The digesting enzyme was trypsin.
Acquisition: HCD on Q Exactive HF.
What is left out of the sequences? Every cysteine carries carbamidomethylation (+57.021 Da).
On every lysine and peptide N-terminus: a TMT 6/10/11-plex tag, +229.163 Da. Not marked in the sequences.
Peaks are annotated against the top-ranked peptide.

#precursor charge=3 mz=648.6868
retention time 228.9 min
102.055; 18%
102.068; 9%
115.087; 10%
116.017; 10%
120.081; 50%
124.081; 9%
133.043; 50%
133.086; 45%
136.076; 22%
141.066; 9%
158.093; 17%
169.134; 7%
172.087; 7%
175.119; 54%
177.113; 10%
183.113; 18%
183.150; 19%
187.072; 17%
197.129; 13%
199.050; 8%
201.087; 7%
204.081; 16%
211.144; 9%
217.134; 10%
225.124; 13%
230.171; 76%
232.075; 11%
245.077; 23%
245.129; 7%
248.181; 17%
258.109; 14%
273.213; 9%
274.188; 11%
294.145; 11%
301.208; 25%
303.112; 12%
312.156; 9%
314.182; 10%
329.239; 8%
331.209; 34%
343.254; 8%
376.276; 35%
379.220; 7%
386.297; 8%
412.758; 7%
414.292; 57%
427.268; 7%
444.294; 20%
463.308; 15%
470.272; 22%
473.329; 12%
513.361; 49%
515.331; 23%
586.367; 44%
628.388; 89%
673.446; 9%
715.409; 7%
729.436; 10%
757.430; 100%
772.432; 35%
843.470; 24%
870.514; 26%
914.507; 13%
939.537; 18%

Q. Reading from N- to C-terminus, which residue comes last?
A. Arginine (R).

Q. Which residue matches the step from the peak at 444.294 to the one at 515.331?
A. The spacing comes out at 71.037. That corresponds to alanine (A), residue mass 71.037.

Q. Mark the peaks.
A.
mz,ion
175.119,y_1 +R
274.188,y_2 +V
331.209,y_3 +G
444.294,y_4 +L
515.331,y_5 +A
586.367,y_6 +A
715.409,y_7 +E
772.432,y_8 +G
843.470,y_9 +A
914.507,y_10 +A
301.208,b_1 +A
414.292,b_2 +L
513.361,b_3 +V
628.388,b_4 +D
757.430,b_5 +E
870.514,b_6 +L
158.093,y_1-NH3
314.182,y_3-NH3
427.268,y_4-NH3
273.213,a_1
386.297,a_2
729.436,a_5
187.072,int. GE
201.087,int. EA
204.081,int. CA-CO
232.075,int. CA
245.077,int. DE
258.109,int. AGE
303.112,int. CAA
102.055,E immonium
133.043,C(cam) immonium
230.171,cleaved tag

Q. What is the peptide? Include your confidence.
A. {"ALVDELCAAGEAALGVR": "99%"}